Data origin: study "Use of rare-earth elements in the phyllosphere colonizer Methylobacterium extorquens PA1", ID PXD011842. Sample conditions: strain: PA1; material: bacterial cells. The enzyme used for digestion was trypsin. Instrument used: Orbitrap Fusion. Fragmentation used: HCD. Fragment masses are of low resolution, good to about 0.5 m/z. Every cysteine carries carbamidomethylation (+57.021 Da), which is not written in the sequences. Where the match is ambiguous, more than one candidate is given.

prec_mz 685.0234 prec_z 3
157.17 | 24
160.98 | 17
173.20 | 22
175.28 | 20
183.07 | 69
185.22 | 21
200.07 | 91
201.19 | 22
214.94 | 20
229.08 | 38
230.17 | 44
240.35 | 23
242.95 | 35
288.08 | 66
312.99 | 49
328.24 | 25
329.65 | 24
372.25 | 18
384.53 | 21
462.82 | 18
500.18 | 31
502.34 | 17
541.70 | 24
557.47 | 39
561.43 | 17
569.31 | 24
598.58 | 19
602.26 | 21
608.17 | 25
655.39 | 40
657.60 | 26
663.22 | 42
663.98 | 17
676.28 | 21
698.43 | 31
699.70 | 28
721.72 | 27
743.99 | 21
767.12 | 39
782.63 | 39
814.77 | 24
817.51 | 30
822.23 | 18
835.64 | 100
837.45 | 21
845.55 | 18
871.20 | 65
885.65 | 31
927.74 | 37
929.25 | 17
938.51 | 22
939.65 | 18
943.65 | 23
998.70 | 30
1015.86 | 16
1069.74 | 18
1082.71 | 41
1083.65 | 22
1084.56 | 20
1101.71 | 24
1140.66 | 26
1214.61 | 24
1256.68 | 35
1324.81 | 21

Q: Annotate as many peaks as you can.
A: 175.28 = y1; 500.18 = y4; 837.45 = y7; 938.51 = y8; 1214.61 = y10; 608.17 = y10^2; 721.72 = y12^2; 835.64 = y14^2; 557.47 = y14^3; 871.20 = y15^2; 927.74 = y16^2; 200.07 = b2; 312.99 = b3; 157.17 = b3^2 or y1-18

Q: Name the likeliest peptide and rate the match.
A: AQIAPMVQLYTAEHPLDR (secure)

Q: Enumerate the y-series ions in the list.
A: y1, y4, y7, y8, y10, y12, y14, y15 and y16.

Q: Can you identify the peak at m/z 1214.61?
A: m/z 1214.61 is assigned as y10, that is, the last 10 residues (LYTAEHPLDR), charge 1+.